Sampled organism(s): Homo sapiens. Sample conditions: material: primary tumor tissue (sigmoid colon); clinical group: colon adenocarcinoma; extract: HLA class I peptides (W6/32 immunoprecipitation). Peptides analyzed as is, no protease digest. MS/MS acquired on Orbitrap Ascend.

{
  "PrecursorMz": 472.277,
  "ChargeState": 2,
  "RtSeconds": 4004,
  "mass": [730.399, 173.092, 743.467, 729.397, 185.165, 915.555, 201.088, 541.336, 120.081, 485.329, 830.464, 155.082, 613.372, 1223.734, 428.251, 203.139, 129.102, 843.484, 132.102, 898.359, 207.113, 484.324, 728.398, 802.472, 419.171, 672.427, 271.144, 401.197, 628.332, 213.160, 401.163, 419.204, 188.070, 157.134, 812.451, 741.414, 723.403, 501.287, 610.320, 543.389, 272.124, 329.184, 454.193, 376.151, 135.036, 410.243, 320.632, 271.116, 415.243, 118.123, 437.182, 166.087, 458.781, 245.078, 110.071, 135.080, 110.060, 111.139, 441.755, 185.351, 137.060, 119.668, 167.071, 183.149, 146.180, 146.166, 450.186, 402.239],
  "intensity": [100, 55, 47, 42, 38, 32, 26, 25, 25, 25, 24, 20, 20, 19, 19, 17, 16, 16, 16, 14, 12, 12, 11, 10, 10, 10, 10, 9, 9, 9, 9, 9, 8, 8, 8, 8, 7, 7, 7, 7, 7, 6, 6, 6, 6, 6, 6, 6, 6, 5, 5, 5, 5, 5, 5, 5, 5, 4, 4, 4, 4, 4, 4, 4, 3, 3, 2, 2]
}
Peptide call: AEAEKVLAL
Confidence: 99%
Alternatives: none in contention
Modified residues: none | Calculated monoisotopic mass: 942.5386 Da | Backbone bonds with an ion: 6 of 8 | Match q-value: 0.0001 | Residues the ladder does not order: A1-E2, K5-V6
Annotation: 173.092 [a2], 743.467 [y7], 201.088 [b2], 428.251 [int. AEKV], 203.139 [y2], 132.102 [y1], 672.427 [y6], 628.332 [b6], 401.163 [b4], 812.451 [b8], 741.414 [b7], 723.403 [b7-H2O], 610.320 [b6-H2O], 543.389 [y5], 272.124 [b3], 329.184 [int. AEK]